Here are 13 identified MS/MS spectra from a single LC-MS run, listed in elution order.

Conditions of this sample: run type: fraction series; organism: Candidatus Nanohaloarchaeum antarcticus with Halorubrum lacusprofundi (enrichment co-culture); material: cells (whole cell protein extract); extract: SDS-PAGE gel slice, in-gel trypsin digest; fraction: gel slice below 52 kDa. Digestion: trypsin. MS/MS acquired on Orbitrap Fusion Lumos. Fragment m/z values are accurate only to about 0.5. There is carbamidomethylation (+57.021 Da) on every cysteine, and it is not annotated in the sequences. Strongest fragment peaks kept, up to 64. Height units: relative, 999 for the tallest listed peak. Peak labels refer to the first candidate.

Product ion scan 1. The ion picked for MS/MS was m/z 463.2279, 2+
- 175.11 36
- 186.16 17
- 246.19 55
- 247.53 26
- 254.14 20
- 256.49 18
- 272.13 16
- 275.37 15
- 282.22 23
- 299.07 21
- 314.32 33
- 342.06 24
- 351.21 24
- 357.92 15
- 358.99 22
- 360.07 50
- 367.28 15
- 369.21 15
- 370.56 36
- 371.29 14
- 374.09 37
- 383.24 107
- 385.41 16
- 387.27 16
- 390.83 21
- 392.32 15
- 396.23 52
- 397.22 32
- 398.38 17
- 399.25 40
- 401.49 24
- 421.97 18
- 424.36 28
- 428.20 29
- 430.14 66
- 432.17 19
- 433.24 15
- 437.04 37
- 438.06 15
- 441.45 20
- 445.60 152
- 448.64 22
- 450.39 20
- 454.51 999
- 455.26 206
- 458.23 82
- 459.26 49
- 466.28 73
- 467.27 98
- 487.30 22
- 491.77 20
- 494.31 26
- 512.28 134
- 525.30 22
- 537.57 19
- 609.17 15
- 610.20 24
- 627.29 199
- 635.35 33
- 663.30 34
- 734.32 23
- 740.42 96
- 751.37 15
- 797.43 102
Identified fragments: 175.11 y1 +R, 246.19 y2 +A, 383.24 y3 +H, 512.28 y4 +E, 627.29 y5 +D, 740.42 y6 +L, 797.43 y7 +G, 399.25 y7++, 494.31 y4-H2O, 282.22 b3-NH3, 396.23 b4-H2O, 525.30 b5-H2O, 663.30 b6-NH3, 734.32 b7-NH3, 454.51 prec-H2O++
Hits: {"QGLDEHAR": "99%"}

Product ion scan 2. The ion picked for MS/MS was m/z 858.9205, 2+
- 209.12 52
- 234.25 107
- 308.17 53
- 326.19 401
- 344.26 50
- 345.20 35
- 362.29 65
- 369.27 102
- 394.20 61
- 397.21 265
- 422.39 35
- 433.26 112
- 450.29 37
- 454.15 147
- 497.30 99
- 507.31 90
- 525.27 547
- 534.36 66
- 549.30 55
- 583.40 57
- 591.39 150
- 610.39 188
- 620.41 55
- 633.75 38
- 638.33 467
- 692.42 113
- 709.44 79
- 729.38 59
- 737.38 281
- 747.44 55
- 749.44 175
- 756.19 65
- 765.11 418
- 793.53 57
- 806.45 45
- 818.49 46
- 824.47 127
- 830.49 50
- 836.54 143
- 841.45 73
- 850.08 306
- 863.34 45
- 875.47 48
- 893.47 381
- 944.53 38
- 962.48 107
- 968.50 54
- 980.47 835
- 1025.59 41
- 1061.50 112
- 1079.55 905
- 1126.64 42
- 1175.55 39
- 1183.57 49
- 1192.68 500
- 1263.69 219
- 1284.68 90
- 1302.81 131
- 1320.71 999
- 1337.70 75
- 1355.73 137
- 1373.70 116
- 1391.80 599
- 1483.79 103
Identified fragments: 234.25 y2 +SK, 362.29 y3 +Q, 433.26 y4 +A, 534.36 y5 +T, 591.39 y6 +G, 692.42 y7 +T, 749.44 y8 +G, 836.54 y9 +S, 893.47 y10 +G, 980.47 y11 +S, 1079.55 y12 +V, 1192.68 y13 +I, 1263.69 y14 +A, 1320.71 y15 +G, 1391.80 y16 +A, 765.11 y17++ +H, 793.53 y18++ +G, 326.19 b3 +MGH, 397.21 b4 +A, 454.15 b5 +G, 525.27 b6 +A, 638.33 b7 +I, 737.38 b8 +V, 824.47 b9 +S, 968.50 b11 +GS, 1025.59 b12 +G, 1126.64 b13 +T, 1183.57 b14 +G, 1284.68 b15 +T, 1355.73 b16 +A, 1483.79 b17 +Q, 344.26 y3-H2O, 818.49 y9-H2O, 875.47 y10-H2O, 962.48 y11-H2O, 1061.50 y12-H2O, 1175.55 y13-NH3, 1302.81 y15-H2O, 1373.70 y16-H2O, 308.17 b3-H2O, 507.31 b6-H2O, 620.41 b7-H2O, 806.45 b9-H2O, 863.34 b10-H2O, 1337.70 b16-H2O, 369.27 a4, 497.30 a6, 610.39 a7, 709.44 a8, 850.08 prec-H2O++
Hits: {"MGHAGAIVSGSGTGTAQSK": "99%"}

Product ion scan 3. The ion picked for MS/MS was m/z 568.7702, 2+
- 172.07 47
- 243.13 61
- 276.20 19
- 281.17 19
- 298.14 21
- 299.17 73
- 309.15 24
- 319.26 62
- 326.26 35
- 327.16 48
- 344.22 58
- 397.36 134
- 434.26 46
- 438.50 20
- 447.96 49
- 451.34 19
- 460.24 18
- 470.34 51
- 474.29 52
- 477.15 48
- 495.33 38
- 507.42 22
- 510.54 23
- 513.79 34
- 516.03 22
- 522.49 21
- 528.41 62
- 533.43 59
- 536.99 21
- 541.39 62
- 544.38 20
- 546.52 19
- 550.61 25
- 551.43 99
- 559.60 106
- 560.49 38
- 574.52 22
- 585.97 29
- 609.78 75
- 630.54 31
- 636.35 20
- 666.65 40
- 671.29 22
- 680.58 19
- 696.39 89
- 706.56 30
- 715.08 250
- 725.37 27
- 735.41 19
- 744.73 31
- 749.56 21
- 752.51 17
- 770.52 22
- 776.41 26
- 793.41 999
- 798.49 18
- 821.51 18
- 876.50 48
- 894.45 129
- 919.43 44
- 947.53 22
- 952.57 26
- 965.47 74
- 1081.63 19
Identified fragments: 319.26 y3 +GSR, 434.26 y4 +D, 533.43 y5 +V, 696.39 y6 +Y, 793.41 y7 +P, 397.36 y7++, 894.45 y8 +T, 965.47 y9 +A, 172.07 b2 +GN, 243.13 b3 +A, 344.22 b4 +T, 776.41 y7-NH3, 876.50 y8-H2O, 947.53 y9-H2O, 326.26 b4-H2O, 327.16 b4-NH3, 559.60 prec-H2O++
Hits: {"GNATPYVDGSR": "99%"}

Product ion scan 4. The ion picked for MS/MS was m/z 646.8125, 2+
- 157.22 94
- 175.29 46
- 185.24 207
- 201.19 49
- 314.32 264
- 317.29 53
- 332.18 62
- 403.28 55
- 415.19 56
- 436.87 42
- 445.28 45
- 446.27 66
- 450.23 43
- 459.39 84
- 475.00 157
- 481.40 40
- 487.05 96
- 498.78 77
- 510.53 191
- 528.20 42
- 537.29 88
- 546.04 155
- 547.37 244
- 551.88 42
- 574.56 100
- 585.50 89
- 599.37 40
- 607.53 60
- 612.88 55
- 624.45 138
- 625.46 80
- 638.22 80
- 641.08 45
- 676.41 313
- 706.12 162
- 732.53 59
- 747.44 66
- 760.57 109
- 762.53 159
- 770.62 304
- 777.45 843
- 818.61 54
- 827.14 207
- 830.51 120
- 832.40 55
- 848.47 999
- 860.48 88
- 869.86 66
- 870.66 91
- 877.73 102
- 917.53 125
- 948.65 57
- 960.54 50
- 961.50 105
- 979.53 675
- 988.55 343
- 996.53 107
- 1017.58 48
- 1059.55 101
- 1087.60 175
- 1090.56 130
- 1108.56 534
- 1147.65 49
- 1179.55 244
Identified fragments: 175.29 y1 +R, 317.29 y3 +AA, 446.27 y4 +E, 547.37 y5 +T, 676.41 y6 +E, 777.45 y7 +T, 848.47 y8 +A, 979.53 y9 +M, 1108.56 y10 +E, 1179.55 y11 +A, 185.24 b2 +LA, 314.32 b3 +E, 445.28 b4 +M, 830.51 y8-H2O, 961.50 y9-H2O, 481.40 y9-H2O++, 546.04 y10-H2O++, 599.37 b6-H2O, 157.22 a2 or y1-H2O, 1090.56 y10-H2O or a11
Hits: {"LAEMATETEAAR": "99%"}

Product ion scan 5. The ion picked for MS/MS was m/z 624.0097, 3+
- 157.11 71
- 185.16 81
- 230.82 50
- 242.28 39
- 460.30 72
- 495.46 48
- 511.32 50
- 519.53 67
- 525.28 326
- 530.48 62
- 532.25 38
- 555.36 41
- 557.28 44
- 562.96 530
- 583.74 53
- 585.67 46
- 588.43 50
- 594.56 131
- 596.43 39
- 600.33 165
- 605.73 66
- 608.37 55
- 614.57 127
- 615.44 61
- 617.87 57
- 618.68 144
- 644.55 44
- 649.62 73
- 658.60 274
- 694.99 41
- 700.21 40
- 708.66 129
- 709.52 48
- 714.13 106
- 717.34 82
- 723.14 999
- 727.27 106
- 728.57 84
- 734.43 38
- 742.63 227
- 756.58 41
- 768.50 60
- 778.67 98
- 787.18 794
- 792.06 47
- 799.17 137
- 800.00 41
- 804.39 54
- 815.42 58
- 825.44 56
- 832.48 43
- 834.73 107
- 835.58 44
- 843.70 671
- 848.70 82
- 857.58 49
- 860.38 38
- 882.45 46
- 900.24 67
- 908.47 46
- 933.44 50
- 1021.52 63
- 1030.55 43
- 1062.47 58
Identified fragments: 460.30 y3 +RER, 832.48 y7, 530.48 y9++ +NI, 594.56 y10++ +Q, 658.60 y11++ +Q, 723.14 y12++ +E, 787.18 y13++ +K, 525.28 y13+++, 843.70 y14++ +L, 562.96 y14+++, 900.24 y15++ +L, 600.33 y15+++, 185.16 b2 +AL, 555.36 b5 +LKE, 848.70 b15++, 727.27 y6-H2O, 815.42 y7-NH3, 714.13 y12-H2O++, 834.73 y14-H2O++
Hits: {"ALLKEQQNISIGDRER": "99%"}

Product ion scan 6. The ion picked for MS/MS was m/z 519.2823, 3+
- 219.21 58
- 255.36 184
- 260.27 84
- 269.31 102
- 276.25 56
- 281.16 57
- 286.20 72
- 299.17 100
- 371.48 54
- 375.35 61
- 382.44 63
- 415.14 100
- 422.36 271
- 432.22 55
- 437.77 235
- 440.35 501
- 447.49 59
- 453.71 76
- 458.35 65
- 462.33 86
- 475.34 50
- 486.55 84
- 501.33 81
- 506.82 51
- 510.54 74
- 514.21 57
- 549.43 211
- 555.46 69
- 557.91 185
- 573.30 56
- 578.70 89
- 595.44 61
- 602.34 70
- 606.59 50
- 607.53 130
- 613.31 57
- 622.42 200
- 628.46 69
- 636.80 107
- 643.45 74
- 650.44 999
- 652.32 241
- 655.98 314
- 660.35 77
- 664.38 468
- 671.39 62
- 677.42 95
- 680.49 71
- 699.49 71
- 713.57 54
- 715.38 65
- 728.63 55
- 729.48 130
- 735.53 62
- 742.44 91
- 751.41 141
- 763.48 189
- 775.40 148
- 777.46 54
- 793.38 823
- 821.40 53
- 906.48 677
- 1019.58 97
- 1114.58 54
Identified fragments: 276.25 y2 +EK, 375.35 y3 +V, 462.33 y4 +S, 549.43 y5 +S, 664.38 y6 +D, 793.38 y7 +E, 906.48 y8 +L, 453.71 y8++, 1019.58 y9 +L, 510.54 y9++, 602.34 y11++ +SP, 440.35 b4, 269.31 b5++ +P, 650.44 b6 +L, 763.48 b7 +L, 382.44 b7++, 775.40 y7-H2O, 501.33 y9-H2O++, 422.36 b4-H2O, 437.77 b8-H2O++, 622.42 a6
Hits: {"RVPSPLLEDSSVEK": "99%"}

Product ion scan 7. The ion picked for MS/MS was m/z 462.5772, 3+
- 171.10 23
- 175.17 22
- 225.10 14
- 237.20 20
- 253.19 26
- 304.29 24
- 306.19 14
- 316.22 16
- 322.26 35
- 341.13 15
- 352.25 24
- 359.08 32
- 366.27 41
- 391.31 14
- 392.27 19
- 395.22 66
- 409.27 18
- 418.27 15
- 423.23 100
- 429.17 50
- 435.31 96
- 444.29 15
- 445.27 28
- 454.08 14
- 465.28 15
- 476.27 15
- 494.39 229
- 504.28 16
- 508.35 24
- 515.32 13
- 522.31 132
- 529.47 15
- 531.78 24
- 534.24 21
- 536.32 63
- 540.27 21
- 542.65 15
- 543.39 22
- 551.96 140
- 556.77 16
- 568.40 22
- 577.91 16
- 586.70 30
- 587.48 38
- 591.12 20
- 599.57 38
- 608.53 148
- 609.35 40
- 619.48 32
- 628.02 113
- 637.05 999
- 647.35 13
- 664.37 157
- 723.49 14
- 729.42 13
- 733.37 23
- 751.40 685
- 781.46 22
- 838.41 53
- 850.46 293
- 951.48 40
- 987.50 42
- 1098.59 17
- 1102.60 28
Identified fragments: 175.17 y1 +R, 322.26 y2 +F, 435.31 y3 +I, 664.37 y6 +GGD, 751.40 y7 +S, 850.46 y8 +V, 987.50 y9 +H, 494.39 y9++, 1102.60 y10 +D, 551.96 y10++, 608.53 y11++ +L, 637.05 y12++ +G, 171.10 b2 +LG, 536.32 b5 +LDH, 951.48 b10, 733.37 y7-H2O, 628.02 y12-H2O++, 508.35 a5
Hits: {"LGLDHVSGGDIFR": "99%"}

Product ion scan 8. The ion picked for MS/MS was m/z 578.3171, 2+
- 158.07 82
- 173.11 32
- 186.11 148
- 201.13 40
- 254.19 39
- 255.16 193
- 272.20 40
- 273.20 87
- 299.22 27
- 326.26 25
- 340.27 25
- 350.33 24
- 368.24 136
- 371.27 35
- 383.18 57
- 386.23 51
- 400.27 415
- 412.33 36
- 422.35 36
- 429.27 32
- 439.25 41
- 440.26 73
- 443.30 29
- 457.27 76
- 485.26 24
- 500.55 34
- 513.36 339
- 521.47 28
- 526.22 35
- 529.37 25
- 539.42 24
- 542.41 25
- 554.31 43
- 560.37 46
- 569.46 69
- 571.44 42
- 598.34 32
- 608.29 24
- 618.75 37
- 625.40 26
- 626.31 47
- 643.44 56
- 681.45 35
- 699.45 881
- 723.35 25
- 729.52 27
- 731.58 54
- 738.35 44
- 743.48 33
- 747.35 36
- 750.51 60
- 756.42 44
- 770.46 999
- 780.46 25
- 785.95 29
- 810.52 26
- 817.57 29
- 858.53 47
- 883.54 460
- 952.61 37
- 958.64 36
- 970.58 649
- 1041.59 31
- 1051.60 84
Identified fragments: 400.27 y4, 513.36 y5 +L, 699.45 y6 +W, 770.46 y7 +A, 883.54 y8 +L, 970.58 y9 +S, 1041.59 y10 +A, 186.11 b2 +NA, 273.20 b3 +S, 386.23 b4 +L, 457.27 b5 +A, 643.44 b6 +W, 756.42 b7 +L, 681.45 y6-H2O, 952.61 y9-H2O, 255.16 b3-H2O, 368.24 b4-H2O, 439.25 b5-H2O, 440.26 b5-NH3, 625.40 b6-H2O, 626.31 b6-NH3, 738.35 b7-H2O, 429.27 a5, 158.07 a2 or y1-NH3
Hits: {"NASLAWLPAGR": "99%"}

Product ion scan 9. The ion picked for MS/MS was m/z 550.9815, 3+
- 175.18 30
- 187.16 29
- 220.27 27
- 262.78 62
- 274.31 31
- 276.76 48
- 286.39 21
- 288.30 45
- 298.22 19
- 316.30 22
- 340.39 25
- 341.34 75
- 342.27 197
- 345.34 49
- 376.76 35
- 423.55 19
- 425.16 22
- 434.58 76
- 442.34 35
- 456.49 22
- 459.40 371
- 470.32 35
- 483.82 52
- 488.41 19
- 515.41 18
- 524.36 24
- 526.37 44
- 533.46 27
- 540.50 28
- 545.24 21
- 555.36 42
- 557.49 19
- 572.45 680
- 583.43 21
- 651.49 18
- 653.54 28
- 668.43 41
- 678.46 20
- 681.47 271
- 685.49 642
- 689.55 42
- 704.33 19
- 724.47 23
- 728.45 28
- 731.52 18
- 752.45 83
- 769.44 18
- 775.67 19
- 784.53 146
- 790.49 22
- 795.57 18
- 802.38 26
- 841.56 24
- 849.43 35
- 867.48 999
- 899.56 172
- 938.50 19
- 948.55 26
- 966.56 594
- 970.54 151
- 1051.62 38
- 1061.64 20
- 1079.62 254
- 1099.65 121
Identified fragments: 175.18 y1 +R, 274.31 y2 +V, 345.34 y3 +A, 459.40 y4 +N, 572.45 y5 +L, 685.49 y6 +L, 784.53 y7 +V, 899.56 y8 +D, 970.54 y9 +A, 1099.65 y10 +E, 342.27 b3 +RGQ, 220.27 b4++ +P, 276.76 b5++ +L, 681.47 b6 +E, 341.34 b6++, 752.45 b7 +A, 376.76 b7++, 867.48 b8 +D, 966.56 b9 +V, 483.82 b9++, 1079.62 b10 +L, 540.50 b10++, 689.55 b13++ +LNA, 442.34 y4-NH3, 555.36 y5-NH3, 668.43 y6-NH3, 849.43 b8-H2O, 948.55 b9-H2O, 1061.64 b10-H2O, 524.36 a5
Hits: {"RGQPLEADVLLNAVR": "99%"}

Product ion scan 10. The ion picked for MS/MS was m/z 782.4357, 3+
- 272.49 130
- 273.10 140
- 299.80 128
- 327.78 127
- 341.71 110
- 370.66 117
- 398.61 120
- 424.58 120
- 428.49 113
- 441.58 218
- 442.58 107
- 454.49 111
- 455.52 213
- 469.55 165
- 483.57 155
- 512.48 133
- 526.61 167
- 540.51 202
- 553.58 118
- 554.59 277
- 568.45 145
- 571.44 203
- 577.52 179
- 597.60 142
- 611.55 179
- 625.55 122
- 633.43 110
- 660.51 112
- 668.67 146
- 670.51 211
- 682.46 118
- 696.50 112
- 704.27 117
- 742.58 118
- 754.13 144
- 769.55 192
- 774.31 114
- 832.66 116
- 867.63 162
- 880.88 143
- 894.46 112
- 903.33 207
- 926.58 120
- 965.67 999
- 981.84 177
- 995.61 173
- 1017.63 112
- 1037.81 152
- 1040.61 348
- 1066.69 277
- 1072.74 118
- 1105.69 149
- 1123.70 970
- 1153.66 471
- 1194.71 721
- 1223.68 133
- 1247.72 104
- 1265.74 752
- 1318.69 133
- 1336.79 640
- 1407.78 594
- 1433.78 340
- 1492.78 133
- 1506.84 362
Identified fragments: 571.44 y5, 670.51 y6 +V, 769.55 y7 +V, 965.67 y9 +PV, 483.57 y9++, 1066.69 y10 +T, 1123.70 y11 +G, 1194.71 y12 +A, 1265.74 y13 +A, 633.43 y13++, 1336.79 y14 +A, 1407.78 y15 +A, 1506.84 y16 +V, 754.13 y16++, 867.63 y19++ +AGV, 903.33 y20++ +A, 1037.81 y23++ +LGV, 1105.69 y11-H2O, 1247.72 y13-H2O
Hits: {"SAILGVAAGVVAAAAGTPVVVHSGDR": "99%"}

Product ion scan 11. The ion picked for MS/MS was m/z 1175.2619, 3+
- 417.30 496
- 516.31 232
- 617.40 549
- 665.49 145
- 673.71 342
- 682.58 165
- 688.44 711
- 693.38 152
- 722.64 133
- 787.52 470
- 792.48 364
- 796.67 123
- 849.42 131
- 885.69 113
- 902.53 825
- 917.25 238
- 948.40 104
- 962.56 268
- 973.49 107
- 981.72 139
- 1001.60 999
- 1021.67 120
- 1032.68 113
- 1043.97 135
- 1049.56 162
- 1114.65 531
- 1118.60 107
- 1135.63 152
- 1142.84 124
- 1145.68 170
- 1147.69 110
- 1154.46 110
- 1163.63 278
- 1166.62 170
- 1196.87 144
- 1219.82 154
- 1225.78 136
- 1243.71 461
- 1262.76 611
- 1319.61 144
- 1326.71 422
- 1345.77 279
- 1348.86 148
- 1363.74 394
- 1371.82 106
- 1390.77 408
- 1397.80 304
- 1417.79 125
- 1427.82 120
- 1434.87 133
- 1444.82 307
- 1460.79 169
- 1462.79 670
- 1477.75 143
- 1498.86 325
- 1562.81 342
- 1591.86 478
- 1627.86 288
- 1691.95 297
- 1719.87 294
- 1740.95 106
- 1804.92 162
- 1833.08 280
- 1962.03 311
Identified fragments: 417.30 y3 +QNR, 516.31 y4 +V, 617.40 y5 +T, 688.44 y6 +A, 787.52 y7 +V, 902.53 y8 +D, 1001.60 y9 +V, 1114.65 y10 +I, 1243.71 y11 +E, 1390.77 y12 +M(+15.99), 1562.81 y14 +TA, 1691.95 y15 +E, 1804.92 y16 +L, 693.38 b7, 792.48 b8 +V, 849.42 b9 +G, 962.56 b10 +L, 1049.56 b11 +S, 1163.63 b12 +N, 1363.74 b14 +VT, 682.58 b14++, 1462.79 b15 +V, 1591.86 b16 +E, 796.67 b16++, 1719.87 b17 +Q, 1833.08 b18 +L, 917.25 b18++, 1962.03 b19 +E, 981.72 b19++, 1225.78 y11-H2O, 1145.68 b12-H2O, 1345.77 b14-H2O, 1196.87 b23-H2O++, 1135.63 a12, 1434.87 a15, 1444.82 b15-H2O or y13-NH3
Hits: {"DAGQIAHVGLSNVTVEQLETAM(+15.99)EIVDVATVQNR": "99%"}

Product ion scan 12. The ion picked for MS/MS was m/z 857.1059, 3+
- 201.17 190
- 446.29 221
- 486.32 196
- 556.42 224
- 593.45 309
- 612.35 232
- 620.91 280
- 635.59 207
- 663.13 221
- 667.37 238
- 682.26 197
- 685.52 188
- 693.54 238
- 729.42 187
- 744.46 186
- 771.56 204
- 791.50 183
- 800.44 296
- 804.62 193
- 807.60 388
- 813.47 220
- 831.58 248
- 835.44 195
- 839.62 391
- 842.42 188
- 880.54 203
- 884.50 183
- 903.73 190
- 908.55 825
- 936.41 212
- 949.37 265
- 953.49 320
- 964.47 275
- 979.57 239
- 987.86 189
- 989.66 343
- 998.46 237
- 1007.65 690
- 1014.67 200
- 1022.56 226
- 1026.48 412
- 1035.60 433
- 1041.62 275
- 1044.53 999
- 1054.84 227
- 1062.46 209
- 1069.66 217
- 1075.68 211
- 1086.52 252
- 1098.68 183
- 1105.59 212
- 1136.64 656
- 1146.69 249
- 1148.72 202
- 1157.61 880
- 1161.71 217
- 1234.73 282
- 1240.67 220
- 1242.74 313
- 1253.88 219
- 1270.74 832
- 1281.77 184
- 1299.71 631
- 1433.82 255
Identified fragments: 446.29 y4, 593.45 y5 +F, 807.60 y7 +DV, 908.55 y8 +T, 1007.65 y9 +V, 1136.64 y10 +E, 1299.71 y11 +Y, 771.56 b7, 1044.53 b10 +TGD, 1157.61 b11 +L, 1270.74 b12 +L, 1433.82 b13 +Y, 831.58 b15++ +EV, 667.37 b6-NH3, 1026.48 b10-H2O, 1146.69 b21-H2O++
Hits: {"ELGERVSTGDLLYEVTDVFGELK": "90%"}

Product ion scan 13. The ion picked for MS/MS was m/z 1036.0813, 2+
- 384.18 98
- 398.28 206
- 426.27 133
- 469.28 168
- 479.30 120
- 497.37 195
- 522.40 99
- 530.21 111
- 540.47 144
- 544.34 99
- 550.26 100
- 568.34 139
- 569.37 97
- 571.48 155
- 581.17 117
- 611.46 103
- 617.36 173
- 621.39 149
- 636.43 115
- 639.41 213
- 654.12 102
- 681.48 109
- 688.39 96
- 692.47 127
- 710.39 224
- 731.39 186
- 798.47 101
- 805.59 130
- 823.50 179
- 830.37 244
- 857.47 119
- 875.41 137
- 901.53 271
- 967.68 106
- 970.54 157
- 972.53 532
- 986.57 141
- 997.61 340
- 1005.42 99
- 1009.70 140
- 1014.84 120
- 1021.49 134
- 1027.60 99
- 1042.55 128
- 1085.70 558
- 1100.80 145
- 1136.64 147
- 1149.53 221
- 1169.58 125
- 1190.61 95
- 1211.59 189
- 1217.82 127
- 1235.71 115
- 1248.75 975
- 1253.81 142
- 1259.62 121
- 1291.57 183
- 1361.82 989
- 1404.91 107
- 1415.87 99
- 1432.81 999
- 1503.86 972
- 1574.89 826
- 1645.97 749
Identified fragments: 731.39 y6, 830.37 y7 +V, 901.53 y8 +A, 972.53 y9 +A, 1085.70 y10 +I, 1248.75 y11 +Y, 1361.82 y12 +L, 681.48 y12++, 1432.81 y13 +A, 1503.86 y14 +A, 1574.89 y15 +A, 1645.97 y16 +A, 426.27 b5, 497.37 b6 +A, 568.34 b7 +A, 639.41 b8 +A, 710.39 b9 +A, 823.50 b10 +L, 986.57 b11 +Y, 479.30 b6-H2O, 550.26 b7-H2O, 621.39 b8-H2O, 692.47 b9-H2O, 398.28 a5, 469.28 a6, 611.46 a8
Hits: {"GPTGIAAAALYIAAVLEGEKR": "99%"}